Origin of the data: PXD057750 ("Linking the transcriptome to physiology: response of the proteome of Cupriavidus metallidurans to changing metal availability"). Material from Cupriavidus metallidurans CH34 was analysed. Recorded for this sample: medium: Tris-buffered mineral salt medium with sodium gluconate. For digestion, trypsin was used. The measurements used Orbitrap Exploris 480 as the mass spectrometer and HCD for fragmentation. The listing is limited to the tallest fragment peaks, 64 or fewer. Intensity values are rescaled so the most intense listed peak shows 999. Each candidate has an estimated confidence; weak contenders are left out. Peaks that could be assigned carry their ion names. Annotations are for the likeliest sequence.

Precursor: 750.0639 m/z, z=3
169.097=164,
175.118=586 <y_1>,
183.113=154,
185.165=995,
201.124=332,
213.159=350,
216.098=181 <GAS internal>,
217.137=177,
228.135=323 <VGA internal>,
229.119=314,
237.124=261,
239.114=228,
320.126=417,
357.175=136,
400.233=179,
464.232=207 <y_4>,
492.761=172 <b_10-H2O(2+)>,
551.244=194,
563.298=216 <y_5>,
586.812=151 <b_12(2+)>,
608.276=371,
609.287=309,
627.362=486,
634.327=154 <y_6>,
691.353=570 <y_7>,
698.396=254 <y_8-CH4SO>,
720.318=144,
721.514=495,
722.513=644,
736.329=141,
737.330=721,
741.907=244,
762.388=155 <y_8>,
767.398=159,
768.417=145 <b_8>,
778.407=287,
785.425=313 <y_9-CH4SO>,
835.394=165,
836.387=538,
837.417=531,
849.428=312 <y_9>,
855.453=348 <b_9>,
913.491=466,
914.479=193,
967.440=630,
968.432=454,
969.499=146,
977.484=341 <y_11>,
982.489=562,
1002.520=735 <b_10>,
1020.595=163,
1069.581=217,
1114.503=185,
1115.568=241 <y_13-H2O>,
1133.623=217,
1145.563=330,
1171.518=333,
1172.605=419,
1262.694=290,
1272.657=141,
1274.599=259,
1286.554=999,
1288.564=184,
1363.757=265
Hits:
1. AGLKPSDVSFIGVGASAGAVAAM[Oxidation]R: high, 99%
Precursor error: +0.8 ppm; Intensity explained: 26%; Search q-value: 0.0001; Protein: ABC-type transporter, periplasmic component (Rmet_2122, Q1LLH5); Taxon: Cupriavidus metallidurans; Observed mass: 2247.170 Da; Order not fixed by the main ion series: A1-V8, I11-G12, G14-A15, A21-M23